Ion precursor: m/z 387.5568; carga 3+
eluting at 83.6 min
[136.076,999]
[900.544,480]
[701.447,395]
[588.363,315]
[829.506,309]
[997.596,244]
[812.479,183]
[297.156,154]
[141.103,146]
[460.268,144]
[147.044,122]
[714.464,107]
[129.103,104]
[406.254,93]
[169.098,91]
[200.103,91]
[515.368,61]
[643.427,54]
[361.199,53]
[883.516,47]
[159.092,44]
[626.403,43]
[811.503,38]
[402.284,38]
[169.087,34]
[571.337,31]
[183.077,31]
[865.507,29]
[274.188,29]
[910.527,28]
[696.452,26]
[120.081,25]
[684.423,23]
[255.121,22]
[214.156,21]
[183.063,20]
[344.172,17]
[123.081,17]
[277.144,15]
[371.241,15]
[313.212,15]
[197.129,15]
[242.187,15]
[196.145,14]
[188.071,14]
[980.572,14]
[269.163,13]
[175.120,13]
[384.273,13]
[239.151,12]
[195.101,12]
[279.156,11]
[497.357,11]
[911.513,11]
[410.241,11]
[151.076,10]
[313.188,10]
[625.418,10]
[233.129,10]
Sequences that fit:
1) YPAQIKVRW | 0.99
Share of listed intensity explained: 77% | Bond coverage: 7 of 8 | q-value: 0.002 | Observed mass: 1159.649 Da | Order taken from the database: R8-W9
Ions assigned: [(136.076, "imm(Y)"), (141.103, "internal PA-CO"), (159.092, "imm(W)"), (169.098, "internal PA"), (200.103, "internal AQ"), (233.129, "a2+"), (242.187, "internal IK"), (297.156, "internal PAQ"), (313.188, "internal AQI"), (344.172, "y2-NH3+"), (361.199, "y2+"), (384.273, "internal KVR"), (410.241, "internal PAQI"), (460.268, "y3+"), (497.357, "internal IKVR"), (571.337, "y4-NH3+"), (588.363, "y4+"), (684.423, "y5-NH3+"), (701.447, "y5+"), (812.479, "y6-NH3+"), (829.506, "y6+"), (883.516, "y7-NH3+"), (900.544, "y7+"), (980.572, "y8-NH3+"), (997.596, "y8+")]

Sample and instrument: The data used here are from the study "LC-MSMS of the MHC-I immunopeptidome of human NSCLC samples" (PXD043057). Origin (species): Homo sapiens. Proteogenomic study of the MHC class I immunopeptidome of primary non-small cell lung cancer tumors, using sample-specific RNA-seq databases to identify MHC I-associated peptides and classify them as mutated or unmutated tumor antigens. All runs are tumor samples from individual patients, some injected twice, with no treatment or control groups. The peptides were analyzed without enzymatic digestion. Instrument of acquisition: orbitrap.